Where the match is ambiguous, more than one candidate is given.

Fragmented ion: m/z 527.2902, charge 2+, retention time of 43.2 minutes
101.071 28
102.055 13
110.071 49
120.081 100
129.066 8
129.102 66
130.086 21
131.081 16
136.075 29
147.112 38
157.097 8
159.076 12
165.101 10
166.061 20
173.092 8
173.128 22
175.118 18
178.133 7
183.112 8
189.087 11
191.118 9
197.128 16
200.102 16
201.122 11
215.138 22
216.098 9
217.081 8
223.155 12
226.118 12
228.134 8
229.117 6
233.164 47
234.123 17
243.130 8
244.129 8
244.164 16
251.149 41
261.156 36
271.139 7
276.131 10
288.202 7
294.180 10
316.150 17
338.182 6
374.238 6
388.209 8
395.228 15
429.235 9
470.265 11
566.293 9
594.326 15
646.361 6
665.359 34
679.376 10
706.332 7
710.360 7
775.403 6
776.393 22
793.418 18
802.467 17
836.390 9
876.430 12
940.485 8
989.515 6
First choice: IFQAAQTFK (prob. 0.99)
Modifications: none; Formula: C50H76N12O13; Calculated mass: 1052.5655 Da; Share of listed intensity explained: 44%; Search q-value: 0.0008; Observed mass: 1052.566 Da
Peak labels:
147.112 → y1
294.180 → y2
395.228 → y3
594.326 → y5
665.359 → y6
793.418 → y7
940.485 → y8
261.156 → b2
129.102 → y1-H2O
130.086 → y1-NH3
775.403 → y7-H2O
776.393 → y7-NH3
388.209 → y7-H2O++
233.164 → a2
271.139 → int(QAA)
101.071 → Q immonium
120.081 → F immonium

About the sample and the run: The analysed material came from Drosophila melanogaster. The digesting enzyme was trypsin. The peptide ions were fragmented by HCD; the mass spectrometer was Q Exactive.